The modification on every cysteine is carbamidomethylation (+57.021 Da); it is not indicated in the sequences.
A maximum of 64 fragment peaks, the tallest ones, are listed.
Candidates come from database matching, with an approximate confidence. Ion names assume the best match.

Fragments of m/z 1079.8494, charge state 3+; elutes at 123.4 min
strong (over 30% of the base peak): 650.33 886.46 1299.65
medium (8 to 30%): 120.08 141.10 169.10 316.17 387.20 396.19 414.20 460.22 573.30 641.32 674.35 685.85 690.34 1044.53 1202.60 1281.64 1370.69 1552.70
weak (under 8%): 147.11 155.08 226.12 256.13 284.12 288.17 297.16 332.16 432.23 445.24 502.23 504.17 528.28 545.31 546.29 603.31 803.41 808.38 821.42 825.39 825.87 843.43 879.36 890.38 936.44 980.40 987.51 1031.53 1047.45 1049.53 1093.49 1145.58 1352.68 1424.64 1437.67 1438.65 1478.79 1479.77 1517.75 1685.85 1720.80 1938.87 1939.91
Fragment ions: y1 +K at 147.11; y6 at 546.29; y7 +G at 603.31; y8 +S at 690.34; y10 +PV at 886.46; y11 +T at 987.51; y12 +G at 1044.53; y13 +T at 1145.58; y14 +G at 1202.60; y15 +P at 1299.65; y15(2+) at 650.33; y16 +A at 1370.69; y16(2+) at 685.85; y17 +F at 1517.75; y19 +PA at 1685.85; y19(2+) at 843.43; b3 +GAP at 226.12; b4 +A at 297.16; b5 +Y at 460.22; b6 +L at 573.30; b7 +T at 674.35; b8 +F at 821.42; b9 +D at 936.44; b10 +I at 1049.53; b13 +DCL at 1437.67; b14 +D at 1552.70; y6-H2O at 528.28; y15-H2O at 1281.64; y15-H2O(2+) at 641.32; y16-H2O at 1352.68; b8-H2O at 803.41; b10-H2O at 1031.53; a5 at 432.23; a6 at 545.31; int AP-CO at 141.10; int PG at 155.08; int AP at 169.10; int PGT at 256.13; int DPA at 284.12; int PAF at 316.17; int PAY at 332.16; int PAFA at 387.20; int PGTGT at 414.20; int PAYL at 445.24; int DIDC at 504.17; F immonium at 120.08
Plausible peptides: {"GAPAYLTFDIDCLDPAFAPGTGTPVSGGPSSAK": 0.99}
Molecular formula: C144H217N35O48S; Calculated mass: 3236.5336 Da; Mass error: -2.2 ppm; Bond coverage: 22 of 32; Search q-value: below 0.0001; Measured neutral mass: 3236.526 Da; Residues the ladder does not order: G1-P3, D11-L13, P15-A16, P24-V25, G28-A32

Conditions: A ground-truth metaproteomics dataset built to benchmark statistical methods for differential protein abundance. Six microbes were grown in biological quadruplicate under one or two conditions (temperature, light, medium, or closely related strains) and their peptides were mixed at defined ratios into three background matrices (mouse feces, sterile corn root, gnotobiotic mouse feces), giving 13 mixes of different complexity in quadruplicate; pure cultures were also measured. Digestion: trypsin. Fragment spectra were generated by HCD and measured on Orbitrap Exploris 480.